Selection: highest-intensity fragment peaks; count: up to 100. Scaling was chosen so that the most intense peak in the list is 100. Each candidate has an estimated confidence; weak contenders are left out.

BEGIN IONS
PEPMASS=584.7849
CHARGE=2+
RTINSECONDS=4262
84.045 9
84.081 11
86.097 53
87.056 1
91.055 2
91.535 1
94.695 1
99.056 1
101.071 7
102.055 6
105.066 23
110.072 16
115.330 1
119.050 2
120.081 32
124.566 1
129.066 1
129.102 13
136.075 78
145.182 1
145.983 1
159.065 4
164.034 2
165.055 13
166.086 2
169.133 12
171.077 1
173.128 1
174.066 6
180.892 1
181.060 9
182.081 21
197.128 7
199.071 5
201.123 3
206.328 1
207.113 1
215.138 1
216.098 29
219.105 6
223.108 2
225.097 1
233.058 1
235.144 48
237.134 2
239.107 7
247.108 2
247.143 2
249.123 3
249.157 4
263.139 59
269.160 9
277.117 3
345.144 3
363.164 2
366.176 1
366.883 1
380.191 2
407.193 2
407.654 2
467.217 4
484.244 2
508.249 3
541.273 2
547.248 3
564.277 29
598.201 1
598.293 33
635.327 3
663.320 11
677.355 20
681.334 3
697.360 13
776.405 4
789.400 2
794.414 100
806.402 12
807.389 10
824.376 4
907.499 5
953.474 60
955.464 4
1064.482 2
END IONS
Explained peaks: 182.081 -> y1 +Y, 467.217 -> y3 +RE, 564.277 -> y4 +P, 677.355 -> y5 +L, 806.402 -> y6 +E, 953.474 -> y7 +F, 541.273 -> y8^2 +Q, 216.098 -> b2 +SQ, 363.164 -> b3 +F, 547.248 -> y4-NH3, 199.071 -> b2-NH3, 84.045 -> imm(E-H2O), 86.097 -> imm(L/I), 101.071 -> imm(Q), 102.055 -> imm(E), 120.081 -> imm(F), 136.075 -> imm(Y)
Rank 1: SQFELPREY
Confidence in the match: almost certain
Mods: none | Elemental formula: C53H77N13O17 | Theoretical neutral mass: 1167.5560 Da | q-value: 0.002 | Source protein: N-acetylglucosamine-1-phosphotransferase subunits alpha/beta (GNPTAB, Q3T906) | Stretches of unproven order: R7-E8

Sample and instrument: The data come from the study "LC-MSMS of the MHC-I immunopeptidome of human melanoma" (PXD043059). Material from Homo sapiens was analysed. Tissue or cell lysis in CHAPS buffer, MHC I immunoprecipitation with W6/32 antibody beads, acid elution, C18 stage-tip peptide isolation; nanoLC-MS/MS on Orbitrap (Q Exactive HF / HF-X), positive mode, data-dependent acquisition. Experimental condition: extract: MHC class I immunoprecipitated peptides. Keep in mind that nobody digested this sample with a protease before measuring it.